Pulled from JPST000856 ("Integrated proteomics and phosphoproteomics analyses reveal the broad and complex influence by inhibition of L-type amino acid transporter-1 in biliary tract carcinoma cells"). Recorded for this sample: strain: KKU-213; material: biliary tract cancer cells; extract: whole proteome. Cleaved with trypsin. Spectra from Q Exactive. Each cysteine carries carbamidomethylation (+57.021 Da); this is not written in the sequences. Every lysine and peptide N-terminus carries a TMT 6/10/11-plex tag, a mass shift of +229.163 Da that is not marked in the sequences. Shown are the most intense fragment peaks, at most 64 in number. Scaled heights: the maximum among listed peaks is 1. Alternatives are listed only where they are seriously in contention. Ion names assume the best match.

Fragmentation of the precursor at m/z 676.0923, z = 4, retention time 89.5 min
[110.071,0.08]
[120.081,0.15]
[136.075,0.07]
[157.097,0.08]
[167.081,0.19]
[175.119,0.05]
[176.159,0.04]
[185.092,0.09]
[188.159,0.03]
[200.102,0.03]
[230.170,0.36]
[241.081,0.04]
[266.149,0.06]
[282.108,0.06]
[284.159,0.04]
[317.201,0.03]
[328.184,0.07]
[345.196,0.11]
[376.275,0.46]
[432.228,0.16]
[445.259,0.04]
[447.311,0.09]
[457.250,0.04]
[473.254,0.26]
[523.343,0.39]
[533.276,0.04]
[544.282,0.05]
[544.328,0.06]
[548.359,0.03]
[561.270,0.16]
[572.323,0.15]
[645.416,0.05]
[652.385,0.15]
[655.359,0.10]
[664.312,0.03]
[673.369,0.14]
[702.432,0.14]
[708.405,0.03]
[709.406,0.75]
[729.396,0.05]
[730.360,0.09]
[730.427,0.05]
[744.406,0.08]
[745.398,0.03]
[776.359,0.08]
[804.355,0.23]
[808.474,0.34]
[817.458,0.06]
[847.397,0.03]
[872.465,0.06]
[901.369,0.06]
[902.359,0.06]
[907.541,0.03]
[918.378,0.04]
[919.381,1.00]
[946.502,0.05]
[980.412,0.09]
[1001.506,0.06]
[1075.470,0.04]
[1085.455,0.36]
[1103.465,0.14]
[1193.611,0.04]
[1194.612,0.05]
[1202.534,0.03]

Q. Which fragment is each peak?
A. 376.275 = y1, 230.170 = intact tag, 473.254 = b2, 572.323 = b3, 120.081 = imm F, 702.432 = y5, 673.369 = b4, 345.196 = b1, 655.359 = b4-H2O, 447.311 = y2, 744.406 = b5, 110.071 = imm H, 817.458 = y6, 872.465 = b6, 1001.506 = b7, 544.328 = a3, 645.416 = y4, 946.502 = y7, 445.259 = a2, 533.276 = y8-H2O^2, 317.201 = a1, 548.359 = y3

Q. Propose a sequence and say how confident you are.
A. DQVTAQEIFQDNHEDGPTAK
Match probability: 0.99

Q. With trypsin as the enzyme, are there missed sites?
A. It has none.

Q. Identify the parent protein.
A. X-ray repair cross-complementing protein 5 (XRCC5, P13010), residues 546 to 565.